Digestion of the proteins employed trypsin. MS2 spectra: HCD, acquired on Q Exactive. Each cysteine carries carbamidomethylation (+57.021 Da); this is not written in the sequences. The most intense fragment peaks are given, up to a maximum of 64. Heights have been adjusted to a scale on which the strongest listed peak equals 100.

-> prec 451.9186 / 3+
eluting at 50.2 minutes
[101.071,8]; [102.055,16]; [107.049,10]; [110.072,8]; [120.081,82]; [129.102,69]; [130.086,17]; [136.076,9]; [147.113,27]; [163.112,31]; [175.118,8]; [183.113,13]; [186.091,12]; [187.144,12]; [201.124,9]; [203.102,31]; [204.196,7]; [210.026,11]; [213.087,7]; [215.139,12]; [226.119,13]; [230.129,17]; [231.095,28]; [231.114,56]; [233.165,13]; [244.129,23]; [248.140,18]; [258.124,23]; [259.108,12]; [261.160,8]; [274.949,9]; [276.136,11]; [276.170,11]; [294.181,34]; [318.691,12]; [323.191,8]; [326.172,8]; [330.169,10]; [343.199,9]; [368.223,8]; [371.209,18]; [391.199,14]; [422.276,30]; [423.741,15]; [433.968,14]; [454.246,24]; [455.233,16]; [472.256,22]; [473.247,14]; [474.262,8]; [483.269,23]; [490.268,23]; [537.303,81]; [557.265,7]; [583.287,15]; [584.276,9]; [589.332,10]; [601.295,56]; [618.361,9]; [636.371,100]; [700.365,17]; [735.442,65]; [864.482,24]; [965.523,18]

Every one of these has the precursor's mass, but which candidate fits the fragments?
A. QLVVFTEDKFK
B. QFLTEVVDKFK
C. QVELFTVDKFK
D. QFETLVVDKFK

Candidate B. The b and y ion matches total 4 for A, 13 for B, 6 for C and 9 for D.

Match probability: 99%
Labelled peaks:
y1 147.113
y2 294.181
y3 422.276
y4 537.303
y5 636.371
y5(2+) 318.691
y6 735.442
y6(2+) 368.223
y7 864.482
y8 965.523
y8(2+) 483.269
b2 276.136
b4 490.268
y1-H2O 129.102
y1-NH3 130.086
y2-H2O 276.170
y5-H2O 618.361
y7-H2O(2+) 423.741
y8-H2O(2+) 474.262
b2-H2O 258.124
b2-NH3 259.108
b3-H2O 371.209
b4-H2O 472.256
b5-H2O 601.295
b6-H2O 700.365
a1 101.071
a2 248.140
internal LT-CO 187.144
internal LT 215.139
internal FL-CO 233.165
internal DK 244.129
internal FL 261.160
internal TEV 330.169
internal VDK 343.199
internal DKF 391.199
imm(E) 102.055
imm(F) 120.081